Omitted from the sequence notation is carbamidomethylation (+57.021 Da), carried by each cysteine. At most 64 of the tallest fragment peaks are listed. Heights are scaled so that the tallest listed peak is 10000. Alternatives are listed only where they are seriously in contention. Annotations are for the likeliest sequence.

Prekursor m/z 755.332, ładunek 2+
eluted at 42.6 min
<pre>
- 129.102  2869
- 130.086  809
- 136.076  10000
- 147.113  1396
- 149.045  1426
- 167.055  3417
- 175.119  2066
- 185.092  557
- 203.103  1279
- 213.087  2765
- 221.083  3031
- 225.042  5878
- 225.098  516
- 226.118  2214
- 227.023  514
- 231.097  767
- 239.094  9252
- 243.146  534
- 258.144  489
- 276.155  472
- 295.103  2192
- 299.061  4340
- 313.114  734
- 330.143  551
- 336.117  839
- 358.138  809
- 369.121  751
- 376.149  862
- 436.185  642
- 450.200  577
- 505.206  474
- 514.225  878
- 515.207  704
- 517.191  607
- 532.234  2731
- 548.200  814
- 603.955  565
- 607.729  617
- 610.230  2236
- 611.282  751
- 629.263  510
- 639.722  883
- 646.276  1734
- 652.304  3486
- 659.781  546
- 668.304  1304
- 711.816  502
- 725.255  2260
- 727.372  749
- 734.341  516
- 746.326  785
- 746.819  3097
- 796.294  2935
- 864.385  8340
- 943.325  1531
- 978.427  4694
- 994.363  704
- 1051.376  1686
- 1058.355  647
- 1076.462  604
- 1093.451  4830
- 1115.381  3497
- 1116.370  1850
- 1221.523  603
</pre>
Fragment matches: y1 +R 175.119, y5 652.304, y7 +PD 864.385, y8 +N 978.427, y9 +D 1093.451, y10(2+) +K 611.282, y11(2+) +N 668.304, y12(2+) +S 711.816, b5 532.234, b6 +N 646.276, y11-NH3(2+) 659.781, b5-H2O 514.225, b5-NH3 515.207, precursor-H2O(2+) 746.326, precursor-NH3(2+) 746.819
What it could be:
1. SSNKDNPDSNFER (confidence 0.99)
Mods: none
Calculated monoisotopic mass: 1508.6492 Da
Backbone bonds with an ion: 8 of 12
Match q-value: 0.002
Protein: Integrin alpha-8 (Itga8, A2ARA8)
Location: 763-775
Organism: Mus musculus
Order not fixed by the main ion series: P7-D8, S9-E12

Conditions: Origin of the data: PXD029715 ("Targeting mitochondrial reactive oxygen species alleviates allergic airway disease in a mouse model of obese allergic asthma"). Species in the dataset: Bos taurus and Mus musculus. Enzymatic digestion was performed using trypsin. These spectra were measured on Q Exactive Plus.